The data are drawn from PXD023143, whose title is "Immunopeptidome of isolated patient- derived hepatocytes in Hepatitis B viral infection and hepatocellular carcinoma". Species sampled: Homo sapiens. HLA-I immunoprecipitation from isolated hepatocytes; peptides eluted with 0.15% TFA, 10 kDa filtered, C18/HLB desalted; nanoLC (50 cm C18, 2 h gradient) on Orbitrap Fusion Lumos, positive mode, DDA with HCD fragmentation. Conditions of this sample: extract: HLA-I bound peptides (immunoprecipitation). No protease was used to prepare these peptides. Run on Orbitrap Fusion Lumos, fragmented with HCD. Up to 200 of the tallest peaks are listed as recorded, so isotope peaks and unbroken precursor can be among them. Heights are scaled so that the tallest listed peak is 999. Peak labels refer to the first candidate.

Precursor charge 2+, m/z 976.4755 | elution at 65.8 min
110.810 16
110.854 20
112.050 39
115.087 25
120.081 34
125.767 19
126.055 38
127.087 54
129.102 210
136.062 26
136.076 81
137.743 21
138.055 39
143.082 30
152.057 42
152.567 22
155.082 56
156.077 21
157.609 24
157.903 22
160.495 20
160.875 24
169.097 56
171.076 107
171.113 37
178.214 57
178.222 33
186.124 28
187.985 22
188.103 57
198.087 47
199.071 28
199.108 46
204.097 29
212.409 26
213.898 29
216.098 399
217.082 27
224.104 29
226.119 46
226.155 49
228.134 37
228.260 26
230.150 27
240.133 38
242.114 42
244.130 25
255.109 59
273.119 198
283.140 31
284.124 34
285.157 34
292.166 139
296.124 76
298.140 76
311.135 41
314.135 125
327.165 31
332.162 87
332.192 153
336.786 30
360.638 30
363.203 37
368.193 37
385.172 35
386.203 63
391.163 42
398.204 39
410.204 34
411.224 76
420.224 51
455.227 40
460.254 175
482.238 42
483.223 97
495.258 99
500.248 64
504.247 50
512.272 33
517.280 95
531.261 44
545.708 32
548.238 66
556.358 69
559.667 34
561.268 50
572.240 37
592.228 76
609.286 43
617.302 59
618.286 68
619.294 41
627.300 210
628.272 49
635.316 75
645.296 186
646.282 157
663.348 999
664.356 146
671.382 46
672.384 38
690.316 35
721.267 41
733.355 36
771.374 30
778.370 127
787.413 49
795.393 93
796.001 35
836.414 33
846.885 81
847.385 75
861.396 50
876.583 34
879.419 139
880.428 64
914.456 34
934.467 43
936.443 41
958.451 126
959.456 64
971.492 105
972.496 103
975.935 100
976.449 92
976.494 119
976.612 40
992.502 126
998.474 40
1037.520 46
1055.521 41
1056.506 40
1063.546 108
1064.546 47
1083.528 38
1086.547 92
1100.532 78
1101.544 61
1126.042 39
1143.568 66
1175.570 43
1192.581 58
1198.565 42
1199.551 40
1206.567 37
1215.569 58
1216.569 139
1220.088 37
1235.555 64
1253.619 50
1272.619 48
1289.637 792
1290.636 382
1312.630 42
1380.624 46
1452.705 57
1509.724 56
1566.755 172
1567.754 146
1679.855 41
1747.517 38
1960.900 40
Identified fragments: {"204.097": "y2 +GQ", "332.192": "y3 +K", "495.258": "y4 +Y", "663.348": "y6 +PA", "778.370": "y7 +D", "879.419": "y8 +T", "992.502": "y9 +I", "1063.546": "y10 +A", "1192.581": "y11 +E", "1289.637": "y12 +P", "1452.705": "y13 +Y", "1509.724": "y14 +G", "1566.755": "y15 +G", "1679.855": "y16 +L", "216.098": "b2 +NT", "273.119": "b3 +G", "386.203": "b4 +L", "500.248": "b6 +GG", "861.396": "y8-18", "1175.570": "y11-17", "1272.619": "y12-17", "198.087": "b2-18", "199.071": "b2-17", "255.109": "b3-18", "368.193": "b4-18", "482.238": "b6-18", "483.223": "b6-17", "645.296": "b7-18", "646.282": "b7-17", "1055.521": "b11-18", "1056.506": "b11-17", "188.103": "a2", "169.097": "internal PA", "171.113": "internal GL", "186.124": "internal KG", "217.082": "internal TD", "228.134": "internal GLG", "284.124": "internal DPA", "285.157": "internal GLGG", "292.166": "internal YK", "296.124": "internal TDP-18", "298.140": "internal PEA", "314.135": "internal TDP", "332.162": "internal PAY", "363.203": "internal AYK", "385.172": "internal TDPA", "411.224": "internal PEAI", "420.224": "internal AYKG", "460.254": "internal PAYK", "512.272": "internal PEAIT", "517.280": "internal PAYKG", "627.300": "internal PEAITD", "136.076": "imm Y", "664.356": "y6 isotope", "880.428": "y8 isotope", "1064.546": "y10 isotope", "1290.636": "y12 isotope", "1567.754": "y15 isotope"}
Rank 1: NTGLGGYPEAITDPAYKGQ, probability 99%
Formula: C86H130N22O30
Monoisotopic mass: 1950.9323 Da
Mass error: +2.1 ppm
Intensity explained: 58%
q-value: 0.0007
Protein's organism: Homo sapiens
Stretches of unproven order: N1-T2, P14-A15, G18-Q19